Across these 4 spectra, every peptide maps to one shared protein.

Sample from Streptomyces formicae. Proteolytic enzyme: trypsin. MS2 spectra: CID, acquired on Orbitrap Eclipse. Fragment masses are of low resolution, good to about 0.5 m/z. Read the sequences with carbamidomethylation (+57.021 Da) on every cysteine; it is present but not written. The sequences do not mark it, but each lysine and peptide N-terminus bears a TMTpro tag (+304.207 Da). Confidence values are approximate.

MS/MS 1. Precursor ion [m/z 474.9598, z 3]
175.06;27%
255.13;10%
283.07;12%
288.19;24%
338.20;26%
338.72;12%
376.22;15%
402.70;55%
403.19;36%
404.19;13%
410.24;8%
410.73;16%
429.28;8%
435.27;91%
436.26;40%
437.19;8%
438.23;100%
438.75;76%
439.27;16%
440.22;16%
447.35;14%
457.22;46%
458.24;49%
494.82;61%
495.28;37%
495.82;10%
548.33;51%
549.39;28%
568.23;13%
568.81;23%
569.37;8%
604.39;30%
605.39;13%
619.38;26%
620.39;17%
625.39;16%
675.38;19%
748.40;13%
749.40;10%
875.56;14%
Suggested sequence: LSVAEALFLR
Assignment confidence: 99%
Ion assignments: {"175.06": "y1", "288.19": "y2", "402.70": "b5++", "410.73": "y7++", "429.28": "b6-H2O++", "435.27": "y3", "438.23": "b6++", "494.82": "b7++", "548.33": "y4", "568.81": "b8++", "604.39": "b3", "605.39": "b3 iso1", "619.38": "y5", "675.38": "b4", "748.40": "y6", "875.56": "b6"}

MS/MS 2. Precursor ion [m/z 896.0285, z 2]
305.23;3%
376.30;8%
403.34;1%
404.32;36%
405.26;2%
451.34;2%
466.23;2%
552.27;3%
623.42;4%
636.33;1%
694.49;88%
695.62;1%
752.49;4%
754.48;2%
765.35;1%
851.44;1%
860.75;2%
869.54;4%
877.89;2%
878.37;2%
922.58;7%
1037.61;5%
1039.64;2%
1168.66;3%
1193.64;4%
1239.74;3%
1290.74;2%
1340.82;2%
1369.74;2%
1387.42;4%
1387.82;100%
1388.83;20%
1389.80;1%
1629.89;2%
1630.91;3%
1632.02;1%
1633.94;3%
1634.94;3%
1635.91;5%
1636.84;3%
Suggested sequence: VPPGVDAVEATK
Assignment confidence: 99%
Ion assignments: {"376.30": "a1", "404.32": "b1", "405.26": "b1 iso1", "451.34": "y1", "552.27": "y2", "623.42": "y3", "694.49": "y11++", "752.49": "y4", "754.48": "b5", "869.54": "b6", "1037.61": "y7", "1039.64": "b8", "1168.66": "b9", "1193.64": "y9", "1239.74": "b10", "1290.74": "y10", "1340.82": "b11", "1369.74": "y11-H2O", "1387.82": "y11", "1388.83": "y11 iso1"}

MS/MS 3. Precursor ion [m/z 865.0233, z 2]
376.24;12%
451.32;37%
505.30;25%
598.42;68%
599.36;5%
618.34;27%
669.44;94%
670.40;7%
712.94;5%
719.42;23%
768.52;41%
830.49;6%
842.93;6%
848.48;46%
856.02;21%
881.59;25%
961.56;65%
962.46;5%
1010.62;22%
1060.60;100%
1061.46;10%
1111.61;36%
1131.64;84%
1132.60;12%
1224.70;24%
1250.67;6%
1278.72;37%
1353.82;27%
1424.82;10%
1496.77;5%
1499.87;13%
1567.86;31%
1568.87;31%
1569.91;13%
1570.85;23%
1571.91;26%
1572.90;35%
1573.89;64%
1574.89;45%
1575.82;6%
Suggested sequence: AELTELVAFK
Assignment confidence: 99%
Ion assignments: {"376.24": "b1", "451.32": "y1", "505.30": "b2", "598.42": "y2", "599.36": "y2 iso1", "618.34": "b3", "669.44": "y3", "670.40": "y3 iso1", "719.42": "b4", "768.52": "y4", "830.49": "b5-H2O", "848.48": "b5", "856.02": "precursor-H2O++", "881.59": "y5", "961.56": "b6", "962.46": "b6 iso1", "1010.62": "y6", "1060.60": "b7", "1061.46": "b7 iso1", "1111.61": "y7", "1131.64": "b8", "1132.60": "b8 iso1", "1224.70": "y8", "1250.67": "a9", "1278.72": "b9", "1353.82": "y9"}

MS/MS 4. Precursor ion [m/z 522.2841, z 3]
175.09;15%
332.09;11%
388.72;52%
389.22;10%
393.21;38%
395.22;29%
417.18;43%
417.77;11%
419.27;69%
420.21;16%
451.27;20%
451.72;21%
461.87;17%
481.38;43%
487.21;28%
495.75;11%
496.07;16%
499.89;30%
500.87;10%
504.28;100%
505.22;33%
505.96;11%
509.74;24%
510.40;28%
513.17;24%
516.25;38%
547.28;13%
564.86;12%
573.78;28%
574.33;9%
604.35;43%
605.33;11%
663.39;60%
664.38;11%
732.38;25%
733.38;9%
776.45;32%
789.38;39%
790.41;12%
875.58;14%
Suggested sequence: TEQIGQGQPFR
Assignment confidence: 99%
Ion assignments: {"175.09": "y1", "395.22": "y7++", "417.18": "b5++", "419.27": "y3", "420.21": "y3 iso1", "451.72": "y8++", "481.38": "b6++", "509.74": "b7++", "547.28": "y4", "564.86": "b8-H2O++", "573.78": "b8++", "604.35": "y5", "605.33": "y5 iso1", "663.39": "b3", "664.38": "b3 iso1", "732.38": "y6", "733.38": "y6 iso1", "776.45": "b4", "789.38": "y7", "790.41": "y7 iso1"}

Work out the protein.
Catalyzes the cleavage of p-aminobenzoyl-glutamate to p-aminobenzoate and glutamate, subunit A (KY5_0868, A0A291Q315).

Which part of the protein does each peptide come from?
AELTELVAFK (19-28), VPPGVDAVEATK (323-334), TEQIGQGQPFR (352-362), LSVAEALFLR (437-446).

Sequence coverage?
In residues: 43 of 451, or 10%.